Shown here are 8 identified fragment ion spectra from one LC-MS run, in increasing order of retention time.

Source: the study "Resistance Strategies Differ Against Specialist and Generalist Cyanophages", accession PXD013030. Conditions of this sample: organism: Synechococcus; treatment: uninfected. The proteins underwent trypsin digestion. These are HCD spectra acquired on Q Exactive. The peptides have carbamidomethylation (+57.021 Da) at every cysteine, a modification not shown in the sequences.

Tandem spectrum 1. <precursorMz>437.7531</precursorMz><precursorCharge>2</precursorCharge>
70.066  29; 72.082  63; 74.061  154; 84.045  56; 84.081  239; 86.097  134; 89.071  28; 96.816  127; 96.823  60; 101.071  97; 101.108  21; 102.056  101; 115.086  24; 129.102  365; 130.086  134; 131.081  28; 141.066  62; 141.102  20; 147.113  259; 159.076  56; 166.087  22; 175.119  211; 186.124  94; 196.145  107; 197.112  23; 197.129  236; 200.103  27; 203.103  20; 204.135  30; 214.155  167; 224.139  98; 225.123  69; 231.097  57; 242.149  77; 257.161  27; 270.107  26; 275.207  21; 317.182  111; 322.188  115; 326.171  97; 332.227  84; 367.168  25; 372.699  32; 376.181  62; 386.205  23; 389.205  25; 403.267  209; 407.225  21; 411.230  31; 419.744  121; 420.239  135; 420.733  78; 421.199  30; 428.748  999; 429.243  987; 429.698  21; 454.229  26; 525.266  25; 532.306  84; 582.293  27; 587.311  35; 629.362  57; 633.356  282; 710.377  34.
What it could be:
1) QLTEAGKK - 99%
Modified residues: none | Intensity explained: 72% | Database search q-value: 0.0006
Marked peaks: 147.113 -> y1; 275.207 -> y2; 332.227 -> y3; 403.267 -> y4; 532.306 -> y5; 633.356 -> y6; 317.182 -> y6²⁺; 242.149 -> b2; 129.102 -> y1-H2O; 130.086 -> y1-NH3; 224.139 -> b2-H2O; 225.123 -> b2-NH3; 326.171 -> b3-NH3; 454.229 -> b4-H2O; 525.266 -> b5-H2O; 582.293 -> b6-H2O; 710.377 -> b7-H2O; 101.071 -> a1; 214.155 -> a2; 428.748 -> precursor-H2O²⁺; 429.243 -> precursor-NH3²⁺; 186.124 -> int. GK; 203.103 -> int. TE-CO; 231.097 -> int. TE; 257.161 -> int. AGK; 386.205 -> int. EAGK; 74.061 -> imm. T; 84.045 -> imm. E-H2O; 84.081 -> imm. K-NH3; 86.097 -> imm. L/I; 101.108 -> imm. K; 102.056 -> imm. E

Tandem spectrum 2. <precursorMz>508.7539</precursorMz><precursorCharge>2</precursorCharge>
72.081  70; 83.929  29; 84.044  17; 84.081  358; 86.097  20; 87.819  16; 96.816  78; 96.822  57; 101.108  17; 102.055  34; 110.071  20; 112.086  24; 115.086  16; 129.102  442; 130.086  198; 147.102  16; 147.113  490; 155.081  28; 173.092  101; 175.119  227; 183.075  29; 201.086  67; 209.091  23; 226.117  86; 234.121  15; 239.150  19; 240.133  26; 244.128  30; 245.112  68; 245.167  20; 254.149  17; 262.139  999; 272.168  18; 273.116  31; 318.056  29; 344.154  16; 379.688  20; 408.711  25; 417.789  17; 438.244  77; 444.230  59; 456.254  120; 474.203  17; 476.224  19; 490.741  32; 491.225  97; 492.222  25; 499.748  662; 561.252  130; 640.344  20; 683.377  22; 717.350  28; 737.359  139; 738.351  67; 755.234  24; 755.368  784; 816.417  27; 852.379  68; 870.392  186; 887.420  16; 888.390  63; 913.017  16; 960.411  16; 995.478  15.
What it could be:
1) EAVRPSDDK - 99%
Modified residues: none | Intensity explained: 82% | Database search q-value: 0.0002
Marked peaks: 147.113 -> y1; 262.139 -> y2; 561.252 -> y5; 717.350 -> y6; 816.417 -> y7; 408.711 -> y7²⁺; 444.230 -> y8²⁺; 201.086 -> b2; 456.254 -> b4; 640.344 -> b6; 755.368 -> b7; 870.392 -> b8; 129.102 -> y1-H2O; 130.086 -> y1-NH3; 244.128 -> y2-H2O; 245.112 -> y2-NH3; 183.075 -> b2-H2O; 438.244 -> b4-H2O; 737.359 -> b7-H2O; 738.351 -> b7-NH3; 852.379 -> b8-H2O; 102.055 -> a1; 173.092 -> a2; 499.748 -> precursor-H2O²⁺; 72.081 -> imm. V; 84.044 -> imm. E-H2O; 84.081 -> imm. K-NH3; 101.108 -> imm. K; 112.086 -> imm. R-NH3

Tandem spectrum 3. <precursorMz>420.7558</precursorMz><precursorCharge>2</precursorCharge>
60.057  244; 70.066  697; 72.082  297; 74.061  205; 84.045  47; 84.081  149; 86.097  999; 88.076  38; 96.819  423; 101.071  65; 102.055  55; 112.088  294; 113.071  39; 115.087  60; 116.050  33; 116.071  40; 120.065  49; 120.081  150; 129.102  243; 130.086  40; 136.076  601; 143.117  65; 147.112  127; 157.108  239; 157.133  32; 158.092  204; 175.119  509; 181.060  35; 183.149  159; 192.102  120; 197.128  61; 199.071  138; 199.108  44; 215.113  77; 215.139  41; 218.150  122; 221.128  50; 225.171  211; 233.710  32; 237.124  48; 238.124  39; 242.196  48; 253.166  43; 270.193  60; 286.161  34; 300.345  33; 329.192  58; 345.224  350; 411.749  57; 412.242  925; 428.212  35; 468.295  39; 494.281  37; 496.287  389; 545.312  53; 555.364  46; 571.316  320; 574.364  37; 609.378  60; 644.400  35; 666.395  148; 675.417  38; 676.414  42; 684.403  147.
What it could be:
1) RLPELGR - 98%
Modified residues: none | Intensity explained: 57% | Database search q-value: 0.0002
Marked peaks: 175.119 -> y1; 345.224 -> y3; 571.316 -> y5; 286.161 -> y5²⁺; 684.403 -> y6; 270.193 -> b2; 496.287 -> b4; 609.378 -> b5; 666.395 -> b6; 157.108 -> y1-H2O; 158.092 -> y1-NH3; 215.113 -> y2-NH3; 253.166 -> b2-NH3; 242.196 -> a2; 468.295 -> a4; 411.749 -> precursor-H2O²⁺; 412.242 -> precursor-NH3²⁺; 70.066 -> imm. P; 84.045 -> imm. E-H2O; 86.097 -> imm. L/I; 102.055 -> imm. E; 112.088 -> imm. R-NH3

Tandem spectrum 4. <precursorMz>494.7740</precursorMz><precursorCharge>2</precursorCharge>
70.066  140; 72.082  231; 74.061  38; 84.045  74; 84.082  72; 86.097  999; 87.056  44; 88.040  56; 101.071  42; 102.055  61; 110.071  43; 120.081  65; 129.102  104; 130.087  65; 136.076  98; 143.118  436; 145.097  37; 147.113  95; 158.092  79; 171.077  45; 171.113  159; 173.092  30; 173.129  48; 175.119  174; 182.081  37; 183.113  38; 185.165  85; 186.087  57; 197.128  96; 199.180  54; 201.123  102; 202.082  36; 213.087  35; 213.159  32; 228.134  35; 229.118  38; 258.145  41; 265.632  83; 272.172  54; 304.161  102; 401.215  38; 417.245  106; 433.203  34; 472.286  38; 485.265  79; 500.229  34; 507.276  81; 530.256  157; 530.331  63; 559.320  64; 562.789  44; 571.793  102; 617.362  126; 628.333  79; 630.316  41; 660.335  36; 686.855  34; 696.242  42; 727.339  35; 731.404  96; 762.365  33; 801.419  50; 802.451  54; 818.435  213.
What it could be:
1) GLSNSLIER - 99%
Modified residues: none | Intensity explained: 51% | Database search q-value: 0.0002
Marked peaks: 175.119 -> y1; 304.161 -> y2; 417.245 -> y3; 530.331 -> y4; 617.362 -> y5; 731.404 -> y6; 818.435 -> y7; 171.113 -> b2; 258.145 -> b3; 158.092 -> y1-NH3; 143.118 -> a2; 173.129 -> int. LS-CO; 183.113 -> int. LS-H2O; 201.123 -> int. LS; 202.082 -> int. SN; 84.045 -> imm. E-H2O; 86.097 -> imm. L/I; 87.056 -> imm. N; 102.055 -> imm. E

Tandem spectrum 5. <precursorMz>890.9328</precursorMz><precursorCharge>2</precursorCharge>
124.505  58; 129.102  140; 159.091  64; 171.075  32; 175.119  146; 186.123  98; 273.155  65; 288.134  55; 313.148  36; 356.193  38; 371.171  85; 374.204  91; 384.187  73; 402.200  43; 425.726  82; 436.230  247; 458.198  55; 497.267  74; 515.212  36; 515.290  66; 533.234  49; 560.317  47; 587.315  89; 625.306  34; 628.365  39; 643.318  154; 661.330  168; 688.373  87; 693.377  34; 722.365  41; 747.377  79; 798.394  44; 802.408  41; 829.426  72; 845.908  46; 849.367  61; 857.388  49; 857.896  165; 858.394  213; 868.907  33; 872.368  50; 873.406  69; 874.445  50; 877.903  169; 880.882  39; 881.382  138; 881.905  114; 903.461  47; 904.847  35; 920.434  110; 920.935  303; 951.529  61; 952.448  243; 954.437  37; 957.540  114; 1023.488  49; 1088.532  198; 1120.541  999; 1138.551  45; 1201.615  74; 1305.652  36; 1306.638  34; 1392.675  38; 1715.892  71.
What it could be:
1) WTTSGKPAPPDYYAAR - 99%
Modified residues: none | Intensity explained: 40% | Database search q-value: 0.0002
Marked peaks: 175.119 -> y1; 643.318 -> y5; 952.448 -> y8; 1023.488 -> y9; 1120.541 -> y10; 1305.652 -> y12; 1392.675 -> y13; 747.377 -> y14²⁺; 288.134 -> b2; 533.234 -> b5; 661.330 -> b6; 829.426 -> b8; 1138.551 -> b11; 371.171 -> b3-H2O; 458.198 -> b4-H2O; 273.155 -> int. SGK; 374.204 -> int. TSGK; 159.091 -> imm. W

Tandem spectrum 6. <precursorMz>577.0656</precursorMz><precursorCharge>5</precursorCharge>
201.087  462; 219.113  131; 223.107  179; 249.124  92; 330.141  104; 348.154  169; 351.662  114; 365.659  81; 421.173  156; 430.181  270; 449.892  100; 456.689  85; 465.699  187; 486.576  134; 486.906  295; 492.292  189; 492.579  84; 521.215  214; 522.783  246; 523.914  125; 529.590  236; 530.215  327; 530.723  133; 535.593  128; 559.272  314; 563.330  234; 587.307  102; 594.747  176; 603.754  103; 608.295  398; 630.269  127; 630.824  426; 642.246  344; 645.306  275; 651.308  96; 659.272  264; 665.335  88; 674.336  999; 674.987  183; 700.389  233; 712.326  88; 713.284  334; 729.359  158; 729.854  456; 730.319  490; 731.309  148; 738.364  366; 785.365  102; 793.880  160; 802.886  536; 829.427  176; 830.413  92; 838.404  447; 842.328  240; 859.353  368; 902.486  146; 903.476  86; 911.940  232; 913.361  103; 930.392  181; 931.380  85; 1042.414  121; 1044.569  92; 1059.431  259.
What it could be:
1) QDRDSGAEAEFAEQSSESKEHAGLFR - 99%
Modified residues: none | Intensity explained: 79% | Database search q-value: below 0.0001
Marked peaks: 492.292 -> y4; 563.330 -> y5; 700.389 -> y6; 829.427 -> y7; 522.783 -> y9²⁺; 587.307 -> y10²⁺; 630.824 -> y11²⁺; 674.336 -> y12²⁺; 449.892 -> y12³⁺; 738.364 -> y13²⁺; 492.579 -> y13³⁺; 802.886 -> y14²⁺; 535.593 -> y14³⁺; 838.404 -> y15²⁺; 559.272 -> y15³⁺; 911.940 -> y16²⁺; 608.295 -> y16³⁺; 651.308 -> y17³⁺; 674.987 -> y18³⁺; 659.272 -> b6; 330.141 -> b6²⁺; 365.659 -> b7²⁺; 859.353 -> b8; 430.181 -> b8²⁺; 930.392 -> b9; 465.699 -> b9²⁺; 1059.431 -> b10; 530.215 -> b10²⁺; 603.754 -> b11²⁺; 665.335 -> y12-H2O²⁺; 729.359 -> y13-H2O²⁺; 729.854 -> y13-NH3²⁺; 793.880 -> y14-H2O²⁺; 642.246 -> b6-NH3; 713.284 -> b7-NH3; 842.328 -> b8-NH3; 421.173 -> b8-H2O²⁺; 913.361 -> b9-NH3; 456.689 -> b9-H2O²⁺; 1042.414 -> b10-NH3; 521.215 -> b10-H2O²⁺; 594.747 -> b11-H2O²⁺; 630.269 -> b12-H2O²⁺; 201.087 -> int. AE; 219.113 -> int. FA; 348.154 -> int. AEF

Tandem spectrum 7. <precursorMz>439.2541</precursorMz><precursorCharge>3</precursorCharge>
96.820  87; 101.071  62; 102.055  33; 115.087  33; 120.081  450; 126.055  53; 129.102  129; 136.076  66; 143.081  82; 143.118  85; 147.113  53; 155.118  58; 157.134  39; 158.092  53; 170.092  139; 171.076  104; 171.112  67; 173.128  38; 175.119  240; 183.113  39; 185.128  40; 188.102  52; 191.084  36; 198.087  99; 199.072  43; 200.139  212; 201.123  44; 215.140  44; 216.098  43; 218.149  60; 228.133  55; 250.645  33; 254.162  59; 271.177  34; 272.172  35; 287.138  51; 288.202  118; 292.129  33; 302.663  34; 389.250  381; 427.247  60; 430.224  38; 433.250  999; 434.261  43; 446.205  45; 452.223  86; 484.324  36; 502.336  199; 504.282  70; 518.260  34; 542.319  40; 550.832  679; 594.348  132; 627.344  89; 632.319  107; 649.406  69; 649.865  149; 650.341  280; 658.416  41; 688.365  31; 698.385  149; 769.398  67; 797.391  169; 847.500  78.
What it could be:
1) QSPRPTFLTLR - 99%
Modified residues: none | Intensity explained: 59% | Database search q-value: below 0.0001
Marked peaks: 175.119 -> y1; 288.202 -> y2; 389.250 -> y3; 502.336 -> y4; 649.406 -> y5; 847.500 -> y7; 550.832 -> y9²⁺; 594.348 -> y10²⁺; 216.098 -> b2; 158.092 -> y1-NH3; 271.177 -> y2-NH3; 484.324 -> y4-H2O; 542.319 -> y9-NH3²⁺; 198.087 -> b2-H2O; 199.072 -> b2-NH3; 452.223 -> b4-NH3; 797.391 -> b7-NH3; 101.071 -> a1; 188.102 -> a2; 433.250 -> precursor-H2O³⁺; 215.140 -> int. LT; 254.162 -> int. PR; 120.081 -> imm. F

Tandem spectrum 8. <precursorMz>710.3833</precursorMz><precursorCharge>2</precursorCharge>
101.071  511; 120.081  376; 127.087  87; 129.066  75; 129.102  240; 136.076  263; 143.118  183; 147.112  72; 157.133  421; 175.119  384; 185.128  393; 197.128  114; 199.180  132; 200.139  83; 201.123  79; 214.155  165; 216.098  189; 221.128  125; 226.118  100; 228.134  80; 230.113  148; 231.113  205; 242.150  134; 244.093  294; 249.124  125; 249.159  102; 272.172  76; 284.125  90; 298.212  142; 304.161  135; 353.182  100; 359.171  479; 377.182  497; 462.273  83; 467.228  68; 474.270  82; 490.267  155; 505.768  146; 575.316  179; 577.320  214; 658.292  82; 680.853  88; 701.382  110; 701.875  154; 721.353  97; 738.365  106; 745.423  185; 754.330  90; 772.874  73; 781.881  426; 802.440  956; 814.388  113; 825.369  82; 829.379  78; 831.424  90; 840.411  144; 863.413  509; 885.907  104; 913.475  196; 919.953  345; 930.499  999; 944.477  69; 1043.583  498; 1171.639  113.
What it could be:
1) FTQIQGGLTAVER - 99%
Modified residues: none | Intensity explained: 55% | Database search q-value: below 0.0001
Marked peaks: 175.119 -> y1; 304.161 -> y2; 474.270 -> y4; 575.316 -> y5; 745.423 -> y7; 802.440 -> y8; 930.499 -> y9; 1043.583 -> y10; 1171.639 -> y11; 249.124 -> b2; 377.182 -> b3; 490.267 -> b4; 913.475 -> y9-NH3; 577.320 -> y11-H2O²⁺; 231.113 -> b2-H2O; 359.171 -> b3-H2O; 221.128 -> a2; 462.273 -> a4; 701.382 -> precursor-H2O²⁺; 701.875 -> precursor-NH3²⁺; 214.155 -> int. QI-CO; 228.134 -> int. GGL; 230.113 -> int. TQ; 242.150 -> int. QI; 101.071 -> imm. Q; 120.081 -> imm. F